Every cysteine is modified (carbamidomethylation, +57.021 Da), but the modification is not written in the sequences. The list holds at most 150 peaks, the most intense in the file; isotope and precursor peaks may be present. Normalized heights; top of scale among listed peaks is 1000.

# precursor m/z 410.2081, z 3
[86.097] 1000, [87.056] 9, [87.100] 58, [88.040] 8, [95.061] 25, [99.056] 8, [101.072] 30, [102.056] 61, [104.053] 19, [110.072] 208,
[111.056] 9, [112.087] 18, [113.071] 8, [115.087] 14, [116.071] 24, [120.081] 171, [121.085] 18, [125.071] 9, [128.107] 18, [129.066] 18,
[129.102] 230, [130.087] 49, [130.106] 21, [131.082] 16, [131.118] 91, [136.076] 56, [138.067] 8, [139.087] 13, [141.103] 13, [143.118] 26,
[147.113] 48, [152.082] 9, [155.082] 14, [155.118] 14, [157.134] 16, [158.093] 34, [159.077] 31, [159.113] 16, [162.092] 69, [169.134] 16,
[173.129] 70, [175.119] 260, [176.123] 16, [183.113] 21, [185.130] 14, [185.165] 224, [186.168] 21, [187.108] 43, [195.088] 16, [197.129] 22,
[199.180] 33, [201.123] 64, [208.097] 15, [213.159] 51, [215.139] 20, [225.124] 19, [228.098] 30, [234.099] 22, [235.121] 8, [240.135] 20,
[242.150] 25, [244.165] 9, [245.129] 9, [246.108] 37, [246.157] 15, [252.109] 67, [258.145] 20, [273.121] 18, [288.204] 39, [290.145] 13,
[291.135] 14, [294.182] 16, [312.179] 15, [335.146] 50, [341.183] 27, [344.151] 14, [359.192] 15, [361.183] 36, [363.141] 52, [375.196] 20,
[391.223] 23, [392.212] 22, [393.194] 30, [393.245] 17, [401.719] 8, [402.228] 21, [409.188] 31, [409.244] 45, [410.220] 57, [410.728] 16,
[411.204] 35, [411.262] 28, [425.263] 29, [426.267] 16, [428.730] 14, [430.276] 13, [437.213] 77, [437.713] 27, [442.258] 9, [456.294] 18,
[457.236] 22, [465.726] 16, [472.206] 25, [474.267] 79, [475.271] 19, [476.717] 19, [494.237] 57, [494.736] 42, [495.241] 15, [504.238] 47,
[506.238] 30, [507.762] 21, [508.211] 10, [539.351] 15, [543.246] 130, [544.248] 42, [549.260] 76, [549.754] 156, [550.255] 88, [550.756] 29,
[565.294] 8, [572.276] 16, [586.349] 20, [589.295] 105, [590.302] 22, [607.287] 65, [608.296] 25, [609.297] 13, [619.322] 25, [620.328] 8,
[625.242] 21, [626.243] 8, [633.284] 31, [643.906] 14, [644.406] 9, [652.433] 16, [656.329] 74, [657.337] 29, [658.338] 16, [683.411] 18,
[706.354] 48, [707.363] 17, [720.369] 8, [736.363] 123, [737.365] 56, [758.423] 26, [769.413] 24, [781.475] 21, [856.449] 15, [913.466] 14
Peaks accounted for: 175.119 [y1]; 290.145 [y2]; 361.183 [y3]; 474.267 [y4]; 589.295 [y5]; 736.363 [y6]; 437.213 [y7^2]; 465.726 [y8^2]; 494.237 [y9^2]; 242.150 [b2]; 158.093 [y1-NH3]; 273.121 [y2-NH3]; 549.260 [y10-H2O^2]; 549.754 [y10-NH3^2]; 225.124 [b2-NH3]; 157.134 [LA-CO internal]; 185.130 [LA internal]; 195.088 [GH internal]; 252.109 [GGH internal]; 86.097 [immonium L/I]; 88.040 [immonium D]; 101.072 [immonium Q]; 110.072 [immonium H]; 112.087 [immonium R-NH3]; 120.081 [immonium F]; 87.100 [immonium L/I isotope]; 121.085 [immonium F isotope]; 176.123 [y1 isotope]; 437.713 [y7^2 isotope]; 475.271 [y4 isotope]; 494.736 [y9^2 isotope]; 495.241 [y9^2 2nd isotope]; 550.255 [y10-NH3^2 isotope]; 550.756 [y10-NH3^2 2nd isotope]; 590.302 [y5 isotope]; 737.365 [y6 isotope]
Top candidate: LQGGHFDLADR (confidence 0.99)
Mods: none; Theoretical neutral mass: 1227.5996 Da; Error: +2.3 ppm; Matched intensity: 47%; Cleavages seen: 9 of 10; Order not shown by the fragments: L1-Q2
Probably co-isolated: LVTGSLIACHR, charge 3, m/z 409.56; its peaks: 213.159 [b2]; 312.179 [y2]; 472.206 [y3]; 543.246 [y4]; 656.329 [y5]; 769.413 [y6]; 856.449 [y7]; 913.466 [y8]

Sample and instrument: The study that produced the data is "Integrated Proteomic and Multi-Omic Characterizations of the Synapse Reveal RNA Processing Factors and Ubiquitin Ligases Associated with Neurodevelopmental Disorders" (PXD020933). Organisms in this study: Homo sapiens and Mus musculus. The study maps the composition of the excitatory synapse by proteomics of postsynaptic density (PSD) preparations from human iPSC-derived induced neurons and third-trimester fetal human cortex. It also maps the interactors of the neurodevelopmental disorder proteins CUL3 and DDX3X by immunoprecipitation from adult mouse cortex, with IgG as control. Sample details: strain: hiPSC-derived induced neurons; material: induced neurons; time: 3 weeks; extract: postsynaptic density fraction. Digestion of the proteins employed trypsin. Which instrument and fragmentation? Q Exactive and HCD.